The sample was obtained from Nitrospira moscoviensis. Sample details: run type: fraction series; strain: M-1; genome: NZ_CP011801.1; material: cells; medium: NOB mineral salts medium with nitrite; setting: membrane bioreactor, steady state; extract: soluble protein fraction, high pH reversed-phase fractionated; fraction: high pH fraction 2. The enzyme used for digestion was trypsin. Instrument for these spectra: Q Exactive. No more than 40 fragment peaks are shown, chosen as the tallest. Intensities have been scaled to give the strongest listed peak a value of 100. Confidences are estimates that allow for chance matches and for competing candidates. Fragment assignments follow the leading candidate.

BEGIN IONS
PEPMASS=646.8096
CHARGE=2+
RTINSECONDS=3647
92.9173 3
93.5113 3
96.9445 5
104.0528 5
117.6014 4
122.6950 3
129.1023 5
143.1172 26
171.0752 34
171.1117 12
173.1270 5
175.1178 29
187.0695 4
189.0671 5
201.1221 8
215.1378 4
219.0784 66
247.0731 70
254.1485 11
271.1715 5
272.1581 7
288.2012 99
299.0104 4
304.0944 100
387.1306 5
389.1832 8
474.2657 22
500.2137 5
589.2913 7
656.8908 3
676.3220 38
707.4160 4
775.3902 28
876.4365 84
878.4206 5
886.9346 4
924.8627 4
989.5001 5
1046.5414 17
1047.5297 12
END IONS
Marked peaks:
b3 304.09
y2 288.20
y8 876.44
b2 247.07
a2 219.08
y6 676.32
y1 175.12
y7 775.39
internal GI-CO 143.12
y4 474.27
y10 1046.54
internal GI 171.11
internal GIT-H2O 254.15
internal TV 201.12
y5 589.29
internal GIT 272.16
M immonium 104.05
internal TV-CO 173.13
y2-NH3 271.17
internal MG 189.07
b5-H2O 500.21
internal DA 187.07
internal IT 215.14
Assignment: DMGITVSDADLR, probability 0.99
Formula: C52H89N15O21S; Calculated mass: 1291.6078 Da; Precursor mass error: -2.4 ppm; Bonds covered: 9 of 11; Protein match: Putative Peptidyl-prolyl cis-trans isomerase D (NITMOv2_0866, A0A0K2G8J9); Observed mass: 1291.605 Da